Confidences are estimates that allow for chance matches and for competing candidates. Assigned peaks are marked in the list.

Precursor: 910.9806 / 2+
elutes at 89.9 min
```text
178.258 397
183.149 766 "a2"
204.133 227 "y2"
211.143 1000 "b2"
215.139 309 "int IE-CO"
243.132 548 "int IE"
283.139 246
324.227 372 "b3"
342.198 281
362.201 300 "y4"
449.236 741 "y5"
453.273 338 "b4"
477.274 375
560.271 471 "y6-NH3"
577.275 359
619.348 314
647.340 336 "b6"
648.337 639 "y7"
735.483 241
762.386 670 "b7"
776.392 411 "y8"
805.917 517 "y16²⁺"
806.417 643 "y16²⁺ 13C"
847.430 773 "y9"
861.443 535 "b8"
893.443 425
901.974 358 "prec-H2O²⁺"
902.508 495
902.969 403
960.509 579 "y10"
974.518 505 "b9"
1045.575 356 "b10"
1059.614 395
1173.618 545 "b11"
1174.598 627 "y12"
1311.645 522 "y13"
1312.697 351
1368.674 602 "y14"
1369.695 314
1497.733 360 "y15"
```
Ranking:
#1 PIIEGHDVLAQAQSGTGK - 0.99
Calculated mass: 1819.9428 Da | Error: +2.1 ppm | Intensity explained: 75% | Neutral mass: 1819.947 Da | Cleavage: one end was not made by the enzyme

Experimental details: Recorded for this sample: organism: Saccharomyces cerevisiae. enzyme=trypsin. Fragmentation used: HCD.